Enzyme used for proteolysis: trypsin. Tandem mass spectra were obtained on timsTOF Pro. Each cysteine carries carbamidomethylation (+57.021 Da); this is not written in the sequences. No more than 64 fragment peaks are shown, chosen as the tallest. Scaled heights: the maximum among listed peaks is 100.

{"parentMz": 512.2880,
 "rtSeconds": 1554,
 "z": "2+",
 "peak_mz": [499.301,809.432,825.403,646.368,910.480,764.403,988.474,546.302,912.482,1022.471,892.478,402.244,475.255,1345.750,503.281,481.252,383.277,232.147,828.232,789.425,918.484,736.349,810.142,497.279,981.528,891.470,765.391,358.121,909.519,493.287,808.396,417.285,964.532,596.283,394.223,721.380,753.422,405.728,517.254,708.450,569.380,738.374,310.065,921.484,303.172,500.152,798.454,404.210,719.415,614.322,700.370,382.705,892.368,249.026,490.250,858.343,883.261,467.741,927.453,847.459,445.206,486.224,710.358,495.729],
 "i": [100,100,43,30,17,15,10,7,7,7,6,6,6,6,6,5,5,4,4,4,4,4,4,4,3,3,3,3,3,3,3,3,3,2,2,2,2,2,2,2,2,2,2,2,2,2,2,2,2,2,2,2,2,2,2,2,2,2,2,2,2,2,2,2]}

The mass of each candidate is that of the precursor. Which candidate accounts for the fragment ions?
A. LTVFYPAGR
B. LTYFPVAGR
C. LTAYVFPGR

LTYFPVAGR, option B. Totals of matched b and y ions: 5 for A, 7 for B and 2 for C.

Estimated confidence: confident
What each peak is: 303.172 = y3, 402.244 = y4, 499.301 = y5, 646.368 = y6, 809.432 = y7, 910.480 = y8, 721.380 = b6, 892.478 = y8-18, 503.281 = p-18^2+